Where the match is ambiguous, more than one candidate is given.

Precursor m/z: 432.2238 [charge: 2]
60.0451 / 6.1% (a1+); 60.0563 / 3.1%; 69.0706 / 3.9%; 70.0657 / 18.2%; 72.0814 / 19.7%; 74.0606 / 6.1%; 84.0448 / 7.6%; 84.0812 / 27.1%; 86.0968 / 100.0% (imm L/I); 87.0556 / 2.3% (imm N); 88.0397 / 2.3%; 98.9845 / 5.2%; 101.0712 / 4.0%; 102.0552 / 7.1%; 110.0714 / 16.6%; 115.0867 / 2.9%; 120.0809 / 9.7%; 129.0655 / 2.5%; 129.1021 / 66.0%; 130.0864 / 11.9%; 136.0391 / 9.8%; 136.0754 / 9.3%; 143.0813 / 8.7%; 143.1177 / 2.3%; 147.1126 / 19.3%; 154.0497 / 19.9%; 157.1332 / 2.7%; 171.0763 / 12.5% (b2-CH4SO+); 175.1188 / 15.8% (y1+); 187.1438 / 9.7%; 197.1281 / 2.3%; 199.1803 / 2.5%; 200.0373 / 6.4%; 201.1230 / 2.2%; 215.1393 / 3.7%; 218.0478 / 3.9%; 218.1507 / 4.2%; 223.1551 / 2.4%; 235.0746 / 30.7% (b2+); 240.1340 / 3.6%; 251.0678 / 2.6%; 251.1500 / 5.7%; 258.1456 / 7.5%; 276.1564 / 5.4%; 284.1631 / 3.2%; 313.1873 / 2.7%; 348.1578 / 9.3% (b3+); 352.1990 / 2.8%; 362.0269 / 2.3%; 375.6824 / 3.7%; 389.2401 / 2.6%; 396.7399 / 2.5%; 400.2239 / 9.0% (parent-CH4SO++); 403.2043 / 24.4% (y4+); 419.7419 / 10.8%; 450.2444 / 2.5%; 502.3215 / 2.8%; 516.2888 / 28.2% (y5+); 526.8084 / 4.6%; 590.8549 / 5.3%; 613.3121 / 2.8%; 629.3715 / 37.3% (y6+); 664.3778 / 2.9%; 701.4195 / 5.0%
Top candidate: SM[Oxidation]LLGNGR [98%]
Formula: C34H62N12O12S
Calculated monoisotopic mass: 862.4331 Da
Error: -0.0 ppm
Share of listed intensity explained: 41%
Bond coverage: 4 of 7
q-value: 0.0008

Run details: Digestion protease: trypsin. The instrument was Orbitrap Fusion, and the fragmentation method was HCD.